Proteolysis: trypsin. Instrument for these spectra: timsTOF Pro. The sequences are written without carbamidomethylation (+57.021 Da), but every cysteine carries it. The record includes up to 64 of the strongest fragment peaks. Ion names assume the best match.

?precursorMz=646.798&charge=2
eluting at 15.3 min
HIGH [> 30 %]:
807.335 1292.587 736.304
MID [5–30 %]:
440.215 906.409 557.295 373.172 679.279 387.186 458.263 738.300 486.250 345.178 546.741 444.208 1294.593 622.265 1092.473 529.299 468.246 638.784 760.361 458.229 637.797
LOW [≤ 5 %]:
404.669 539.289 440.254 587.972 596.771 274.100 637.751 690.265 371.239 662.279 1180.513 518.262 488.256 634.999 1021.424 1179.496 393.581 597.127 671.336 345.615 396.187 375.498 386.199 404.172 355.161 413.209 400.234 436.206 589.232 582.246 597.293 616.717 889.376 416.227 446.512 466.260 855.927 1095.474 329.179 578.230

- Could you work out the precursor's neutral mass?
  Neutral mass: 1291.581 Da; formula: (m/z − 1.00728) × 2.

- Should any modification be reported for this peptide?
  No modifications to list.

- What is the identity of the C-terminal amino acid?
  R (arginine).

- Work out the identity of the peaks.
  807.335: y8 | 1292.587: parent | 736.304: y7 | 906.409: y9 | 557.295: b6 | 373.172: internal-SADV | 679.279: y6 | 387.186: b4 | 458.263: a5 | 486.250: b5 | 546.741: y11²⁺ | 622.265: y5 | 1092.473: y11 | 529.299: a6 | 468.246: b5-H2O | 637.797: parent-H2O²⁺ | 539.289: b6-H2O | 1021.424: y10 | 1179.496: y12 | 671.336: b8 | 404.172: y8²⁺ | 889.376: y9-NH3

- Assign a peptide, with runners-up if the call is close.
  LSADVAGGGCETR (confidence 99%)

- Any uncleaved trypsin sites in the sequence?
  Count: 0.

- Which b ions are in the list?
  b4, b5, b6 and b8.

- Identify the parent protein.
  Uncharacterized protein (CCNA_00243, A0A0H3C442), residues 36 to 48.

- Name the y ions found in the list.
  y5, y6, y7, y8, y9, y10, y11 and y12.